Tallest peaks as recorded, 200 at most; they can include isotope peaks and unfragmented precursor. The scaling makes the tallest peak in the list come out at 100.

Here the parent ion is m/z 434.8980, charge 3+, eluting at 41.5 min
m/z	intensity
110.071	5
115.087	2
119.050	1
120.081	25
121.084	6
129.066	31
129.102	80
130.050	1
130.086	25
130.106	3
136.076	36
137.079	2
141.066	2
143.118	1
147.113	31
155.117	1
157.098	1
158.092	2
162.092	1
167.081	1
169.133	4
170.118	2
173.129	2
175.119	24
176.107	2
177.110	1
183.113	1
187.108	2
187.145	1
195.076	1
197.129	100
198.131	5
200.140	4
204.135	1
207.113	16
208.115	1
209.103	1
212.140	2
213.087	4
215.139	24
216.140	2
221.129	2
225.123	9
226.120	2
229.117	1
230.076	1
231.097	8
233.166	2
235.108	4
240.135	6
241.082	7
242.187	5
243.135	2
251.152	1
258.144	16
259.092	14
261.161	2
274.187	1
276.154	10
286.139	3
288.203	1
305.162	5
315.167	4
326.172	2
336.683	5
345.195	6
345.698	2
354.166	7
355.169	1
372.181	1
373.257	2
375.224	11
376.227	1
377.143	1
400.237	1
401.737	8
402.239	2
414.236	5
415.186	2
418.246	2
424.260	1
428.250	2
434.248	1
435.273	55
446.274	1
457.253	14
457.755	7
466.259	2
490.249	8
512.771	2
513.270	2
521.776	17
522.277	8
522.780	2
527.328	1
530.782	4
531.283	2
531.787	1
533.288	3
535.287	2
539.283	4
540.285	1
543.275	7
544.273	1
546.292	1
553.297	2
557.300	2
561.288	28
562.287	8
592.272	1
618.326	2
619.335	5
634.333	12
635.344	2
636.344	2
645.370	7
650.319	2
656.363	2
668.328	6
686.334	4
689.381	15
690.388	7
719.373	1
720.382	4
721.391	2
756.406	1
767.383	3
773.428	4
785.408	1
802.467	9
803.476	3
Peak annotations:
mz,ion
129.10,y1-H2O
130.09,y1-NH3
130.11,y1-H2O 13C
147.11,y1
215.14,a2
225.12,b2-H2O
243.14,b2
258.14,y2-H2O
276.15,y2
286.14,int(ADV)
315.17,int(KAD)
336.68,y6-NH3 2+
345.20,y6 2+
345.70,y6 2+ 13C
354.17,b3-H2O
355.17,b3-H2O 13C
372.18,b3
375.22,y3
376.23,y3 13C
401.74,y7 2+
402.24,y7 2+ 13C
414.24,int(KADV)
428.25,int(LKAD)
457.25,y8-H2O 2+
457.76,y8-H2O 2+ 13C
466.26,y8 2+
490.25,y4
521.78,y9-H2O 2+
522.28,y9-H2O 2+ 13C
522.78,y9-H2O 2+ 13C2
530.78,y9 2+
531.28,y9 2+ 13C
531.79,y9 2+ 13C2
543.28,y5-H2O
544.27,y5-H2O 13C
561.29,y5
562.29,y5 13C
689.38,y6
690.39,y6 13C
802.47,y7
803.48,y7 13C
Leading candidate: EIEELKADVEK
Confidence: confident
Elemental formula: C56H95N13O22; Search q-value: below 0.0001; Source protein: Serine hydroxymethyltransferase (LOC101259725, A0A3Q7JE99); Protein positions: 442-452; Species: Solanum lycopersicum

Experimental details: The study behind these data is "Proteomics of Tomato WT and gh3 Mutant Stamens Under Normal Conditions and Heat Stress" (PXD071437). Taxon: Solanum lycopersicum. Experimental condition: strain: Micro-Tom; material: stamens from 10 mm floral buds. The digestion used trypsin. Instrument used: Q Exactive.